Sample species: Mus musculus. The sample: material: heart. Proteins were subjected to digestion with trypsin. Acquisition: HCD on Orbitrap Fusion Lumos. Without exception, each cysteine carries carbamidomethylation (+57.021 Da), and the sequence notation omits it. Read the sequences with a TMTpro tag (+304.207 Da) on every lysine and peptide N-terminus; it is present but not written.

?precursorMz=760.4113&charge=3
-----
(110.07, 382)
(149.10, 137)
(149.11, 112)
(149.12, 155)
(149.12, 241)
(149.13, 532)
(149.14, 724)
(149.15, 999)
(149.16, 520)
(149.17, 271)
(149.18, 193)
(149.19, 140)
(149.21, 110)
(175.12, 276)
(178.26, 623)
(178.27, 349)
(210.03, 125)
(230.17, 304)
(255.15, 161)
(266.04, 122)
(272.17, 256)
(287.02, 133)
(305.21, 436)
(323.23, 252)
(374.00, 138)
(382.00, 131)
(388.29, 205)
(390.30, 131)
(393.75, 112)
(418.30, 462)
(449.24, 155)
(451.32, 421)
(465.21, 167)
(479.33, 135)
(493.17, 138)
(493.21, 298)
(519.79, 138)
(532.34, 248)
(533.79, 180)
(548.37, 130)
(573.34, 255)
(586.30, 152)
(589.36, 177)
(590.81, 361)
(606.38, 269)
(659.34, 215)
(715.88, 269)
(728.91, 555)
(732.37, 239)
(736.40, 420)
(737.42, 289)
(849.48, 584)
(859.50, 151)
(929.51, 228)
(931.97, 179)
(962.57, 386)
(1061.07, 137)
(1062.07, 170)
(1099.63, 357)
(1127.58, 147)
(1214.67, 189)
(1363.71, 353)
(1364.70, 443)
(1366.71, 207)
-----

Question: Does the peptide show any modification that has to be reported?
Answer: No modification to report.

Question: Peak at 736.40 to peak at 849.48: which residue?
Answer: A gap of 113.08 fits leucine or isoleucine (L/I), residue mass 113.08.

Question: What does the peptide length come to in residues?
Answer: Number of residues: 17.

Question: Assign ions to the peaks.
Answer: 175.12 y1; 272.17 y2; 573.34 y5; 736.40 y6; 849.48 y7; 962.57 y8; 1099.63 y9; 418.30 b1; 532.34 b2; 589.36 b3; 929.51 b6; 533.79 b7^2; 590.81 b8^2; 659.34 b9^2; 715.88 b10^2; 255.15 y2-NH3; 390.30 a1; 110.07 immonium H; 305.21 tag ion

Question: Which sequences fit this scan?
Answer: LNGPQDHNHLLYSTIPR (prob. 99%)
Probably mixed in: SLTMVEDNEDDDEDGEELLHHHR, charge 4, m/z 760.60; its peaks: 449.24 y3; 586.30 y4; 606.38 b3; 737.42 b4